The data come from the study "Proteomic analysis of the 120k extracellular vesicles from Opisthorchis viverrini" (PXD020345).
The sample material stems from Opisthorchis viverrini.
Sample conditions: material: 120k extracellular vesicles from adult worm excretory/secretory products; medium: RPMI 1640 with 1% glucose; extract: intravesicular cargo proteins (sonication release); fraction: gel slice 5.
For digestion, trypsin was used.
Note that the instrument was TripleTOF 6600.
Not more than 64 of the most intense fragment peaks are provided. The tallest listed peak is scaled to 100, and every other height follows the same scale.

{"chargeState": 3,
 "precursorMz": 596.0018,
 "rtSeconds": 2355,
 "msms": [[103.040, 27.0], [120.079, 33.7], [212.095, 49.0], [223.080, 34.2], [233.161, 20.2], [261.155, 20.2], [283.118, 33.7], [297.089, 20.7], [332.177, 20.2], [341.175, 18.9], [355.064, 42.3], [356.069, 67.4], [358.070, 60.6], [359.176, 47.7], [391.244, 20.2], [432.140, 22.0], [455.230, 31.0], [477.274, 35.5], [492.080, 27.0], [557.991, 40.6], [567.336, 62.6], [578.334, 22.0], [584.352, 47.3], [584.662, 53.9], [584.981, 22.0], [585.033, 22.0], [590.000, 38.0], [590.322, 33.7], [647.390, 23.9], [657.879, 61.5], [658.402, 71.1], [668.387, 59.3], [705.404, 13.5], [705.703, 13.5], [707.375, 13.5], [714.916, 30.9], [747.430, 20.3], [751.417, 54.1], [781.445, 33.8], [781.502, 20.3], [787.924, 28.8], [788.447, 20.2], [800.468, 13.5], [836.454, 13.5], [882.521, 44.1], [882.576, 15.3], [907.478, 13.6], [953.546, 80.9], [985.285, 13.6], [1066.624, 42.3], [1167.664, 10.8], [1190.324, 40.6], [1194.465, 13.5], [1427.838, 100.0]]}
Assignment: NPFLFTIATLTGHVVR [almost certain]
PTMs: none | Precursor error: -5.7 ppm | Backbone bonds with an ion: 12 of 15 | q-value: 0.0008 | From protein: Cytosol aminopeptidase domain-containing protein (T265_03902, A0A075AH76) | Position in protein: 331-346 | Organism: Opisthorchis viverrini | Residues whose order the peaks leave open: G12-H13, V14-R16
Fragment matches: Imm-F at 120.08, b2 at 212.10, internal FL-CO at 233.16, internal FL at 261.16, b3 at 359.18, y7^2 at 391.24, b4-NH3 at 455.23, y9^2 at 477.27, y15^3 at 557.99, y5 at 567.34, y11^2 at 584.35, precursor-H2O^3 at 590.00, precursor-NH3^3 at 590.32, y12^2 at 657.88, y6 at 668.39, y13-H2O^2 at 705.40, b13^2 at 707.38, y7 at 781.45, y15^2 at 836.45, y8 at 882.52, y9 at 953.55, y10 at 1066.62, y11 at 1167.66, y13 at 1427.84